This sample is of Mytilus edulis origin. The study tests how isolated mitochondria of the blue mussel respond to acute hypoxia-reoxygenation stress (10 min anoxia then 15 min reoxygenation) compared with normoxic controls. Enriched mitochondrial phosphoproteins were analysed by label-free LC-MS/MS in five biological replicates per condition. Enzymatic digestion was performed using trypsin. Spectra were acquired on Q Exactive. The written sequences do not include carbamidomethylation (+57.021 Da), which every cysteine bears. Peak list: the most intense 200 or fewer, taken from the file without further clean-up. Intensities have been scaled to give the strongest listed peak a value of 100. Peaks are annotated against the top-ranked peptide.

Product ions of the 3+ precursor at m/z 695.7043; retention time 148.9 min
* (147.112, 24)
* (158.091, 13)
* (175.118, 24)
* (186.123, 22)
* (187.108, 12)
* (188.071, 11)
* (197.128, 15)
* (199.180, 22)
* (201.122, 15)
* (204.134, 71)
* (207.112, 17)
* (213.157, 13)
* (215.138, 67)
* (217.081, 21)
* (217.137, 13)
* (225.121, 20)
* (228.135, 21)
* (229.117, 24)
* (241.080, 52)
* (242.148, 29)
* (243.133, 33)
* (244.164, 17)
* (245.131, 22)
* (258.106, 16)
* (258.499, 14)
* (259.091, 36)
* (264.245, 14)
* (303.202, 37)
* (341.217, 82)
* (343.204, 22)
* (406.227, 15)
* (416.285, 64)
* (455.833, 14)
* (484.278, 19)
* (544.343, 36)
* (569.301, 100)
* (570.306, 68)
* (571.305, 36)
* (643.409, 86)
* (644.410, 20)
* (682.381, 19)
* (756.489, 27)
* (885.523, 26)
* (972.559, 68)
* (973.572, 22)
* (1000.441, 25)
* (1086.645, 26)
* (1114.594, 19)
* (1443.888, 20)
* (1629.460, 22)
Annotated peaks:
- y1 +K, 147.11
- y2 +G, 204.13
- y3 +V, 303.20
- y4 +L, 416.29
- y5 +Q, 544.34
- y6 +V, 643.41
- y7 +I, 756.49
- b2 +EI, 243.13
- b4 +LQ, 484.28
- b8, 1000.44
- y2-18, 186.12
- y2-17, 187.11
- b2-18, 225.12
- a2, 215.14
- int(LS), 201.12
- int(IV), 213.16
- int(SE), 217.08
- int(VQ), 228.14
- int(EE-18), 241.08
- int(LQ), 242.15
- int(QE), 258.11
- int(EE), 259.09
- int(IVQ), 341.22
- y6 M+1, 644.41
Candidate: EILQEEEELSEIVQLVGK [99%]
Mass error: +1.0 ppm; Share of listed intensity explained: 55%; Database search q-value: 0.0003; Protein: H(+)-transporting two-sector ATPase (MEDL_28798, A0A8S3S9G9); Residues: 419-436; Protein's organism: Mytilus edulis; Neutral mass: 2084.091 Da